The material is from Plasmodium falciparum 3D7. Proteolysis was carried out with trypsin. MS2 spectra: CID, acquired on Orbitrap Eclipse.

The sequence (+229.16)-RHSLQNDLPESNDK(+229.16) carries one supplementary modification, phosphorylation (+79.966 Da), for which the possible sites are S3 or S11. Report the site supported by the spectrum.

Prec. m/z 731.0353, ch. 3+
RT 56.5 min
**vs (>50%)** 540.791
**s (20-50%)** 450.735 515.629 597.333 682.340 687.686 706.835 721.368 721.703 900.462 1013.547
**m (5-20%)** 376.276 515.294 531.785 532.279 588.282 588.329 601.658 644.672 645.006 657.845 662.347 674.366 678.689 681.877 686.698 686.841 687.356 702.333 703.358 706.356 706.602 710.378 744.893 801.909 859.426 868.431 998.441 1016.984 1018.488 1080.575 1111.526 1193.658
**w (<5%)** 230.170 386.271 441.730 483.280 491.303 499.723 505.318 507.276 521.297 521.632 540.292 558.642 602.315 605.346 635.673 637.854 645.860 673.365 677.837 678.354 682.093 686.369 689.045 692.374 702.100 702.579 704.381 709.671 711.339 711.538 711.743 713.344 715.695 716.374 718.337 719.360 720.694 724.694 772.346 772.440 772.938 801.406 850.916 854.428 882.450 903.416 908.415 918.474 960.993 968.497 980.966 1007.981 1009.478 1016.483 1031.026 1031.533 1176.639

b(7)²⁺ at 540.791, b(8)²⁺ at 597.333 and b(8) at 1193.658: consistent with S11, not with S3. With the modification at S11, the peptide reads (+229.16)-RHSLQNDLPES(+79.97)NDK(+229.16).

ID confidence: firm
Peak annotations:
230.17	intact tag
376.28	y(1)
386.27	b(1)
450.74	y(6)-H3PO4²⁺
483.28	b(6)²⁺
491.30	y(2)
499.72	y(6)²⁺
505.32	b(2)-H2O
507.28	y(7)-H3PO4²⁺
531.79	b(7)-H2O²⁺
532.28	b(7)-NH3²⁺
540.79	b(7)²⁺
597.33	b(8)²⁺
605.35	y(3)
645.86	b(9)²⁺
674.37	y(4)-H3PO4
710.38	b(10)²⁺
744.89	b(11)-H3PO4²⁺
772.35	y(4)
801.91	b(12)-H3PO4²⁺
854.43	y(13)-H3PO4²⁺
859.43	b(13)-H3PO4²⁺
900.46	y(6)-H3PO4
903.42	y(13)²⁺
908.42	b(13)²⁺
998.44	y(6)
1013.55	y(7)-H3PO4
1080.58	b(7)
1111.53	y(7)
1176.64	b(8)-NH3
1193.66	b(8)